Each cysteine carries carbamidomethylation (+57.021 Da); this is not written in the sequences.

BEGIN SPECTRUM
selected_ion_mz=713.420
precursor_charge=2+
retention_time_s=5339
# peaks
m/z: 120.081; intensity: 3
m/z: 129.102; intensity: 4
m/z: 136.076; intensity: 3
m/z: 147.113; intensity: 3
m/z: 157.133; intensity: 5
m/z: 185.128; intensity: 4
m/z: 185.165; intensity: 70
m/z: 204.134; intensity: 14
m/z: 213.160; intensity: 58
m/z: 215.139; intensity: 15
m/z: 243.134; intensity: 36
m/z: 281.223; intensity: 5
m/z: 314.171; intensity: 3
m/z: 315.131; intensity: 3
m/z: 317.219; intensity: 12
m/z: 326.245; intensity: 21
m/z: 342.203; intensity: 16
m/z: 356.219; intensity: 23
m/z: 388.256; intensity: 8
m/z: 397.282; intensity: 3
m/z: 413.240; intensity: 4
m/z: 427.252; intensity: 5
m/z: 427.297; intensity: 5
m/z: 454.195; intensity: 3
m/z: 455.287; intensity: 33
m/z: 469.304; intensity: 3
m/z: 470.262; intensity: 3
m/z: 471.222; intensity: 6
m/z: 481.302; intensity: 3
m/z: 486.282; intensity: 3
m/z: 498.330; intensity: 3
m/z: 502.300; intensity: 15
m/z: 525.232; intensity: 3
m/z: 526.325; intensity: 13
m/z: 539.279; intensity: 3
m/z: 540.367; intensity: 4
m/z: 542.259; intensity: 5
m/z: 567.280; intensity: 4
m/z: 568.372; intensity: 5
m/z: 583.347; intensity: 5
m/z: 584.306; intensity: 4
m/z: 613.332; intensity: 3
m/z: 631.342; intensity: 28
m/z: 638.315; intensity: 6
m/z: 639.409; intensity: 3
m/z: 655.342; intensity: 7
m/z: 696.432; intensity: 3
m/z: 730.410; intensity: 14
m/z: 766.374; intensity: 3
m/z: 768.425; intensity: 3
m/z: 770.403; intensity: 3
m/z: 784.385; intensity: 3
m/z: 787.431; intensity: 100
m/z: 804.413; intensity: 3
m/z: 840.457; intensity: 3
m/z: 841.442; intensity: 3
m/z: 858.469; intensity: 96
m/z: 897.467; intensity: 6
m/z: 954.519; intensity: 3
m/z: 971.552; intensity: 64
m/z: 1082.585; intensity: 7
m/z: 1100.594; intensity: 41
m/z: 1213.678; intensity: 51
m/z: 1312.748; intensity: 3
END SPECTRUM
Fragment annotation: 147.11 y1 +K, 204.13 y2 +G, 317.22 y3 +L, 388.26 y4 +A, 502.30 y5 +N, 631.34 y6 +E, 730.41 y7 +V, 787.43 y8 +G, 858.47 y9 +A, 971.55 y10 +L, 486.28 y10 2+, 1100.59 y11 +E, 1213.68 y12 +L, 1312.75 y13 +V, 213.16 b2 +IV, 326.25 b3 +L, 455.29 b4 +E, 568.37 b5 +L, 639.41 b6 +A, 696.43 b7 +G, 129.10 y1-H2O, 613.33 y6-H2O, 770.40 y8-NH3, 840.46 y9-H2O, 841.44 y9-NH3, 954.52 y10-NH3, 1082.59 y11-H2O, 185.17 a2, 157.13 internal LA-CO, 185.13 internal LA, 215.14 internal LE-CO, 243.13 internal LE, 314.17 internal ELA, 315.13 internal ENA, 342.20 internal VLE, 356.22 internal LEL
Best hit: IVLELAGVENALGK
Certainty: 99%
Modified residues: none
Calculated mass: 1424.8239 Da
Share of listed intensity explained: 86%
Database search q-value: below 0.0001
Stretches of unproven order: none

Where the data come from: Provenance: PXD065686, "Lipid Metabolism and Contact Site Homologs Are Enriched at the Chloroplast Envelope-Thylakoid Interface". Species: Lathyrus oleraceus. Conditions of this sample: material: chloroplast membrane fraction; extract: sucrose gradient membrane fraction, in-gel tryptic digest. Protein digestion was performed with trypsin. The instrument used was Orbitrap Eclipse.